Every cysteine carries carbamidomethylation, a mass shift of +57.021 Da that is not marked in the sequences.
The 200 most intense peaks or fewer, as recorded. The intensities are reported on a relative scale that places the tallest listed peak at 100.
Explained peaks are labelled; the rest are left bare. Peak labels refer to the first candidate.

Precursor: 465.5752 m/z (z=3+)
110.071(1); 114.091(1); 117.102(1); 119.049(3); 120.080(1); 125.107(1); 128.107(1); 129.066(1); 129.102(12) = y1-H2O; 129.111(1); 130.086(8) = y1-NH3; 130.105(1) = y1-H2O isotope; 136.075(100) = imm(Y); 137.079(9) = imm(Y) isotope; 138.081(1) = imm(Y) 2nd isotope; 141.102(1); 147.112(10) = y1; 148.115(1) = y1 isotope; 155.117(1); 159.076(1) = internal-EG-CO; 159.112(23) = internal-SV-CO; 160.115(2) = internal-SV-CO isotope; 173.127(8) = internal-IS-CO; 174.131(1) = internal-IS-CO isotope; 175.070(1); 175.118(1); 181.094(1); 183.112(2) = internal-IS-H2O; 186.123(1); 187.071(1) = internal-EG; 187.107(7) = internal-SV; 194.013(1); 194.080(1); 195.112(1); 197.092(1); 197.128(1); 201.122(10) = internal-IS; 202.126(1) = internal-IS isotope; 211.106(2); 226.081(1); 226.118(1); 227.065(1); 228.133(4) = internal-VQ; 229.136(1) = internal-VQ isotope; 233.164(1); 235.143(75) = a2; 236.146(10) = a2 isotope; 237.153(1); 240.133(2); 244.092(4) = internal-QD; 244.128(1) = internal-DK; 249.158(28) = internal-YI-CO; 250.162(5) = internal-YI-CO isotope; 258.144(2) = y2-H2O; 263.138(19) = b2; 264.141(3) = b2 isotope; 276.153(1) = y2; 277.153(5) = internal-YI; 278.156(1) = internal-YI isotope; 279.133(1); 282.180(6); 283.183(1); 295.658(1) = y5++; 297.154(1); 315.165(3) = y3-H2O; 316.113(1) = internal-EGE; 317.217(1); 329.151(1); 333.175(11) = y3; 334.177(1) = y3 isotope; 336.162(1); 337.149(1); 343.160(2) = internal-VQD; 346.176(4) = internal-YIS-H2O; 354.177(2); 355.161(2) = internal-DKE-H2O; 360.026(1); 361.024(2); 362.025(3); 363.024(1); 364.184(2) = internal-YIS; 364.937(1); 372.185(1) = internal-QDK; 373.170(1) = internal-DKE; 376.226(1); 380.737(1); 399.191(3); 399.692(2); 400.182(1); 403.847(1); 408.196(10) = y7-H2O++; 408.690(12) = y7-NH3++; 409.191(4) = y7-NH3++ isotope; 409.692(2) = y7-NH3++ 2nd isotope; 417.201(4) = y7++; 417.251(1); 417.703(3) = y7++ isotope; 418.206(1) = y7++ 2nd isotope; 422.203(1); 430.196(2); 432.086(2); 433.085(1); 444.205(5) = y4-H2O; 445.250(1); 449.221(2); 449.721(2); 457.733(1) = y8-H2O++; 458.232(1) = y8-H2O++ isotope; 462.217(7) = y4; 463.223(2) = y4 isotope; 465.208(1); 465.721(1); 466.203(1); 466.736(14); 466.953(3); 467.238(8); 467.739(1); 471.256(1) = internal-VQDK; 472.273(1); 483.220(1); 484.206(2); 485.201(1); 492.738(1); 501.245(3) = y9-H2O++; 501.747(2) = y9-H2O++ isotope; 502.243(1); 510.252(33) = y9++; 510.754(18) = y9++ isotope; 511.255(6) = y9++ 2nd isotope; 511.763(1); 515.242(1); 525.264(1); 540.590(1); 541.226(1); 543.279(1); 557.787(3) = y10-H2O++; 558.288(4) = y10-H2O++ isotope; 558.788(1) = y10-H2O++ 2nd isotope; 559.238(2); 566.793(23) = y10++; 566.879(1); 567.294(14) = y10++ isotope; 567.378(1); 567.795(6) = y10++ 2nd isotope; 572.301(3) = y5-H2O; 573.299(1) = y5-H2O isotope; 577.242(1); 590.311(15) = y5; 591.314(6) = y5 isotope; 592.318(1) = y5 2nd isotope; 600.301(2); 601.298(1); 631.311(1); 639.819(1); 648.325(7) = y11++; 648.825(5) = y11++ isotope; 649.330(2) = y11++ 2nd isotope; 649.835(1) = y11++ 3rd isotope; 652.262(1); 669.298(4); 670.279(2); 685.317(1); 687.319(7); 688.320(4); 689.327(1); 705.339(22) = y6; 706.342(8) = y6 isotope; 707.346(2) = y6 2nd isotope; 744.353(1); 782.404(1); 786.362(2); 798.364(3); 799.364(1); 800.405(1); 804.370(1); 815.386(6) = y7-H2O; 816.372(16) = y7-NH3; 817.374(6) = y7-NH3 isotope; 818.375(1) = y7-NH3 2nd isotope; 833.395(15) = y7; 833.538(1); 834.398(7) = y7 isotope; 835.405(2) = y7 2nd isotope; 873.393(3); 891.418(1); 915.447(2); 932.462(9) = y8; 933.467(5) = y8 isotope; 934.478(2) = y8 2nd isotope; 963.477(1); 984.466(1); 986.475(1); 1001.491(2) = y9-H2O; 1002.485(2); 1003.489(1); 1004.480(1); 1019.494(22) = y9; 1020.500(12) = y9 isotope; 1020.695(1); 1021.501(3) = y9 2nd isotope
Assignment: VYISVQDKEGEK - confident
Mods: none
Chemical formula: C61H99N15O22
Precursor error: -3.7 ppm
Intensity explained: 84%
Bond coverage: 11 of 11
From protein: Protein PBDC1 (PBDC1, Q9BVG4)
Organism: Homo sapiens
Observed mass: 1393.704 Da
Order not fixed by the main ion series: none

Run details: Sample from Homo sapiens. Precursor fragmentation: HCD.